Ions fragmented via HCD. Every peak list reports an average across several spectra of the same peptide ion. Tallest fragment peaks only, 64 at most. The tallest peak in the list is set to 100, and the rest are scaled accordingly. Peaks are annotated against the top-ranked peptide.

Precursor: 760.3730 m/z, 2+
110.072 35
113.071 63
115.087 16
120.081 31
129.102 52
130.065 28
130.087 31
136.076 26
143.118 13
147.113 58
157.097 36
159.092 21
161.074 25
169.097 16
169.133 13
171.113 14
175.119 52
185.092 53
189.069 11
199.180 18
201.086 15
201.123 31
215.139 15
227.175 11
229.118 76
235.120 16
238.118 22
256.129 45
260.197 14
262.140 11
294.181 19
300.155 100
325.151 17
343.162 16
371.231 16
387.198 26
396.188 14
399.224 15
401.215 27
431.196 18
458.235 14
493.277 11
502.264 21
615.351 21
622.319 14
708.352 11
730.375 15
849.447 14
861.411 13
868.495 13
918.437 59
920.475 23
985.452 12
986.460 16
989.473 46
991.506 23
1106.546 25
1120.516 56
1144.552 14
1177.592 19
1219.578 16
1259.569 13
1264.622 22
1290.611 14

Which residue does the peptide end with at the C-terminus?
Lysine, written K.

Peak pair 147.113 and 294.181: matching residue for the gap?
Here the gap is 147.068, a match for phenylalanine (F) with its residue mass of 147.068.

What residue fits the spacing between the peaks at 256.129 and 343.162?
Observed difference: 87.033. Matching residue: serine (S). Residue mass: 87.032.

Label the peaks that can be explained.
120.081: imm(F), 129.102: y1-H2O, 130.087: y1-NH3, 147.113: y1, 157.097: a2, 185.092: b2, 238.118: b3-H2O, 256.129: b3, 294.181: y2, 325.151: b4-H2O, 343.162: b4, 396.188: b5-H2O, 493.277: y4, 622.319: y5, 849.447: y7, 920.475: y8, 1106.546: y10, 1177.592: y11, 1264.622: y12

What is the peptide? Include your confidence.
SPASADAANIEQAFK
How sure: 99%

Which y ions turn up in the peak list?
y1, y2, y4, y5, y7, y8, y10, y11 and y12.

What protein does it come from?
Glycine cleavage system transcriptional repressor (gcvR, P0A9I3), residues 149 to 163.